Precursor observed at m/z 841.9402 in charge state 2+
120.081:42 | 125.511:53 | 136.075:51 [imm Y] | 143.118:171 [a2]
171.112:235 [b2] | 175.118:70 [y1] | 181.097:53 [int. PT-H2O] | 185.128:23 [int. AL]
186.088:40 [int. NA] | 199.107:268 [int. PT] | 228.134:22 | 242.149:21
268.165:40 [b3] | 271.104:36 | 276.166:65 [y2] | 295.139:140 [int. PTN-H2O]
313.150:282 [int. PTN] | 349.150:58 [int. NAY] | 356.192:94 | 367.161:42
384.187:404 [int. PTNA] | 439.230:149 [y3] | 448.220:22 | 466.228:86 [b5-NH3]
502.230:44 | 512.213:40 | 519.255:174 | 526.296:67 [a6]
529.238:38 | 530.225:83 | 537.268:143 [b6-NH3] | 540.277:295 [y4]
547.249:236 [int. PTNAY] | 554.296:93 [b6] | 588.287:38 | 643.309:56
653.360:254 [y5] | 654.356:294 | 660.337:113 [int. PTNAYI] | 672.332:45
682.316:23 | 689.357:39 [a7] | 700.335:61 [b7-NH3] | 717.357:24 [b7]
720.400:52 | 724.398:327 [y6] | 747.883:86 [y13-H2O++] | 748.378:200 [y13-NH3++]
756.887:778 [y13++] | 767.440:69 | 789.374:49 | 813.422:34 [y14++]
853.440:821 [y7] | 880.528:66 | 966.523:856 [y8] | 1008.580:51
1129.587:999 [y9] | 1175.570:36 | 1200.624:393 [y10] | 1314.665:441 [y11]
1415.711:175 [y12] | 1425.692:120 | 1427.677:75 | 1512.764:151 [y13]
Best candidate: GLPTNAYIEALTYTR, almost certain
Mods: none; Formula: C76H119N19O24; Share of listed intensity explained: 84%; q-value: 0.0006; Specificity: one end was not made by the enzyme; Order not shown by the fragments: none

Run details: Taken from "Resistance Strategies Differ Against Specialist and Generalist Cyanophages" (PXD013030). Conditions of this sample: organism: Synechococcus; treatment: uninfected. Enzymatic digestion was performed using trypsin. Data were collected with HCD fragmentation on Q Exactive.